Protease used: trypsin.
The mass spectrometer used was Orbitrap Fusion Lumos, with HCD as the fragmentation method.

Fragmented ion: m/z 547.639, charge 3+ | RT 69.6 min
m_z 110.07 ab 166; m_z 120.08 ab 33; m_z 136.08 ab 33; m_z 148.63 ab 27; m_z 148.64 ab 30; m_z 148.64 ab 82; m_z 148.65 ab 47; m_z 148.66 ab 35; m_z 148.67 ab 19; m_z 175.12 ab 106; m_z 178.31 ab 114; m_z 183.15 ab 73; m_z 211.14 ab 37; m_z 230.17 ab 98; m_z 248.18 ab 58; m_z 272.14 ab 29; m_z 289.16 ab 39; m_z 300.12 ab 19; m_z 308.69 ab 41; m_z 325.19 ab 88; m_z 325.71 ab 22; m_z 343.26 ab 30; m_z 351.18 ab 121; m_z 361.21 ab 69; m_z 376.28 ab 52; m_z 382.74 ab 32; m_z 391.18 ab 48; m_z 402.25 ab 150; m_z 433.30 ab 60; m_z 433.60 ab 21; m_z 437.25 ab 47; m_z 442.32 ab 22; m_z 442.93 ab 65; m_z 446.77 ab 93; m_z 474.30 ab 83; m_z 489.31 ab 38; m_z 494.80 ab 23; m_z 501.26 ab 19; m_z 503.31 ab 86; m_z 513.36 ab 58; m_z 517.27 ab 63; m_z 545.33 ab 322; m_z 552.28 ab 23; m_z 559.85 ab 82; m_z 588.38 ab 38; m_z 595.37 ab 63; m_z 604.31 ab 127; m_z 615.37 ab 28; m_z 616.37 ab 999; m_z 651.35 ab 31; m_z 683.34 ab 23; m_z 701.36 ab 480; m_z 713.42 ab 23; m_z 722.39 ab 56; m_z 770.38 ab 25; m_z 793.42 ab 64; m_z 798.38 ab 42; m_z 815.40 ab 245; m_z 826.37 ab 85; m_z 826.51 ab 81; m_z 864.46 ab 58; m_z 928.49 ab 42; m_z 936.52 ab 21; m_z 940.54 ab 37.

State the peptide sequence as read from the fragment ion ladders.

A neutral mass of 1639.895 Da follows from the precursor at m/z 547.639 with charge 3+.

The y ions, taken from the C-terminus, build up from water plus a proton (19.018):
y1 175.12: +156.10 = R
y2 289.16: +114.04 = N
y3 402.25: +113.09 = L/I
y4 517.27: +115.02 = D
y5 604.31: +87.04 = S
y6 701.36: +97.05 = P
y7 815.40: +114.04 = N
y8 928.49: +113.09 = L/I
Remainder from the last y ion to MH+: 712.41 = a gap, not read here

b-ion ladder, read starting at the N-terminus, from a single proton (1.007):
b1 361.21: +360.20 = M with the terminal +229.16
b2 474.30: +113.09 = L/I
b3 545.33: +71.03 = A
b4 616.37: +71.04 = A
b5 713.42: +97.05 = P
b6 826.51: +113.09 = L/I
b7 940.54: +114.03 = N

Peptide matched to the spectrum: [TMT6plex]-MIAAPINPSDINR, computed mass 1639.892 Da. The mass differences alone cannot distinguish L from I.

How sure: secure, 99%
Labelled peaks:
y1	175.12
internal PI-CO	183.15
internal PI	211.14
cleaved tag	230.17
y2-NH3	272.14
y2	289.16
internal PSD	300.12
internal PIN	325.19
y6++	351.18
b1	361.21
y3	402.25
b2	474.30
y4	517.27
b3	545.33
a4	588.38
y5	604.31
b4	616.37
y6-H2O	683.34
y6	701.36
b5	713.42
y7-NH3	798.38
y7	815.40
b6	826.51
y8	928.49
b7	940.54